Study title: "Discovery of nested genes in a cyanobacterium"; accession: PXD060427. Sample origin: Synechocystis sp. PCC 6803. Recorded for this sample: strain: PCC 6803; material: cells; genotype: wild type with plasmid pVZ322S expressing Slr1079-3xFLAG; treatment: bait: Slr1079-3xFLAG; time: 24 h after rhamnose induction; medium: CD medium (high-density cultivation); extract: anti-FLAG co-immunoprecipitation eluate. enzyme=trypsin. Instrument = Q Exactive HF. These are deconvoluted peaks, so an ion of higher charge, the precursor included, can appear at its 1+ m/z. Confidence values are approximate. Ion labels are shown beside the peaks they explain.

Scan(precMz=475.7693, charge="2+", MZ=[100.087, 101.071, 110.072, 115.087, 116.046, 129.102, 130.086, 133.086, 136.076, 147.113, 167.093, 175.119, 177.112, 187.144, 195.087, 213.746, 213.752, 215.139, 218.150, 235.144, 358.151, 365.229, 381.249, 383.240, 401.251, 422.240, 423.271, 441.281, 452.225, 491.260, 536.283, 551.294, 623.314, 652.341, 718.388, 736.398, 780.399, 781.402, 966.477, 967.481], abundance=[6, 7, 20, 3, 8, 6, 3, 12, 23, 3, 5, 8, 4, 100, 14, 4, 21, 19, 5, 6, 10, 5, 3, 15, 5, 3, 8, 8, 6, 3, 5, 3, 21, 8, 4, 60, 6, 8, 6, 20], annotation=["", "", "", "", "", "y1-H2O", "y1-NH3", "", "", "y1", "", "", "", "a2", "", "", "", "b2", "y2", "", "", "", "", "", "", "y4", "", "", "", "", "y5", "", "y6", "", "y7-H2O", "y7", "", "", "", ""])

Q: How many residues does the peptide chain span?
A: Peptide length = 9 residues.

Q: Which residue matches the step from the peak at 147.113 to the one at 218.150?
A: That is a gap of 71.037, so it matches alanine (A) (residue mass 71.037).

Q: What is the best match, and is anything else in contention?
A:
#1 TIISNGFAK - 99%

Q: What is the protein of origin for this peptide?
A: Aspartate aminotransferase (aspC, Q55128), residues 230 to 238.

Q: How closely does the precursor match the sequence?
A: The mass error is +0.8 ppm, as the calculated m/z is 475.7689.

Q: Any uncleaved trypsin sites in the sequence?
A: Missed sites: 0.

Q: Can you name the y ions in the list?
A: y1, y2, y4, y5, y6 and y7.